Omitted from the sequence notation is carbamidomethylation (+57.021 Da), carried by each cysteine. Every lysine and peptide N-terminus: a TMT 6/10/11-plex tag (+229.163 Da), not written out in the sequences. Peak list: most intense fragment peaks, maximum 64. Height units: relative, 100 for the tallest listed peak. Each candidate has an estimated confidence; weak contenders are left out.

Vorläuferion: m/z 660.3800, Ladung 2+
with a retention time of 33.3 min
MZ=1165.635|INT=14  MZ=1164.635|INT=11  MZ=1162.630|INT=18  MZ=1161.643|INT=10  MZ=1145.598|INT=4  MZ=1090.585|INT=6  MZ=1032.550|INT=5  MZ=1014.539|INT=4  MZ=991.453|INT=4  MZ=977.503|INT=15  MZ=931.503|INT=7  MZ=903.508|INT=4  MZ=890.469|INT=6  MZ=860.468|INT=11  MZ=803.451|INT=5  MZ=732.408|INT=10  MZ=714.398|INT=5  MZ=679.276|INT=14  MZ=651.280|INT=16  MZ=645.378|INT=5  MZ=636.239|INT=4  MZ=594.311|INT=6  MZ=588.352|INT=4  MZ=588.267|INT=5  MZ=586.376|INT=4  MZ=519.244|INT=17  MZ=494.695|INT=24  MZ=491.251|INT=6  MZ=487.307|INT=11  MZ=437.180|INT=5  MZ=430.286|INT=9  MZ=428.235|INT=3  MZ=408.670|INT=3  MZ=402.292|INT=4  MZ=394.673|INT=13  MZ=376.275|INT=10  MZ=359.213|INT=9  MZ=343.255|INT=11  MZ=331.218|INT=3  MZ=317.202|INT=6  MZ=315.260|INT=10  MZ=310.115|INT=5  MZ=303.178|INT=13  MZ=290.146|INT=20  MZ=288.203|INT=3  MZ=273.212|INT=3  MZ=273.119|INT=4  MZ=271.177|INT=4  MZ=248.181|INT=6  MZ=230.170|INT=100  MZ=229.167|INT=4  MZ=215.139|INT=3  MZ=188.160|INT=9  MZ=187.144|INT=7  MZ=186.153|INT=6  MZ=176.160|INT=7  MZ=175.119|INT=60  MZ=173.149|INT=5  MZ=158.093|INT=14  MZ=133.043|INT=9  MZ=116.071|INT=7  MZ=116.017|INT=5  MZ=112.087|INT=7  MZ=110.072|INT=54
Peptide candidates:
  LSGTGSAGATIR [confident]
Modifications: only the fixed ones
Elemental formula: C52[13C]4H99N16[15N]O19
Theoretical neutral mass: 1318.7408 Da
Error: +3.5 ppm
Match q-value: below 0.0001
From protein: Phosphoglucomutase-1 (Pgm1, Q9D0F9)
Protein's organism: Mus musculus
Neutral mass: 1318.745 Da
Residues whose order the peaks leave open: none
Identified fragments:
230.170	cleaved tag
175.119	y1
977.503	y11
158.093	y1-NH3
343.255	b1
487.307	b3
860.468	b8
315.260	a1
732.408	b6
430.286	b2
112.087	immonium R-NH3
931.503	b9
890.469	y10
803.451	b7
714.398	b6-H2O
1032.550	b10
645.378	b5
271.177	y2-NH3
588.352	b4
903.508	a9
273.119	GSAG internal
402.292	a2
1014.539	b10-H2O
288.203	y2

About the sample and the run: The material is from Mus musculus. Sample details: material: skeletal muscle. The proteins were cleaved with trypsin. What were the spectra measured on? Q Exactive HF.